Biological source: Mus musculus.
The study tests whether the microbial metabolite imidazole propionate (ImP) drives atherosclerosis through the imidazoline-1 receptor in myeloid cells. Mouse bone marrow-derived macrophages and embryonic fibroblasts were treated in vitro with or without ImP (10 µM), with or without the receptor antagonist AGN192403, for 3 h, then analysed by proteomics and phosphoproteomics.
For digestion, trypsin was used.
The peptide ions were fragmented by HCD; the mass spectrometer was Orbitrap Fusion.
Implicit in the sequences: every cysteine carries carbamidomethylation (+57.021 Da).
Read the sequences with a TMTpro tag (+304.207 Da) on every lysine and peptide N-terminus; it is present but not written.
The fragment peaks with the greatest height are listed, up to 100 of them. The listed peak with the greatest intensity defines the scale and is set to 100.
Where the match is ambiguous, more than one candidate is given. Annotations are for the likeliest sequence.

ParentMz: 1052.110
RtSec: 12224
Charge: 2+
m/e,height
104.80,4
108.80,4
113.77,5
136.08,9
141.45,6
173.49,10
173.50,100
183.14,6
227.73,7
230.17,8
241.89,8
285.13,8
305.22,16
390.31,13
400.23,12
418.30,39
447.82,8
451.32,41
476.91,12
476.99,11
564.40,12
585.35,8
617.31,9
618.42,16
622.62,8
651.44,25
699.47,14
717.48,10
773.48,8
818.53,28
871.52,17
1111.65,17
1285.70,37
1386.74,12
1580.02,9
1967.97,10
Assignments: y1 = 451.32 | b1 = 418.30 | y9 = 1285.70 | b5 = 818.53 | y3 = 651.44 | y5 = 871.52 | b3 = 618.42 | tag ion = 305.22 | b4-H2O = 699.47 | a1 = 390.31 | y2 = 564.40 | y10 = 1386.74 | b4 = 717.48 | Y immonium = 136.08
Peptide: LLSVTPTSEGYSIK (prob. 99%)
Intensity explained: 51%
Protein: Adipose-secreted signaling protein (Adissp, Q9D1K7)
Protein positions: 92-105
Species: Mus musculus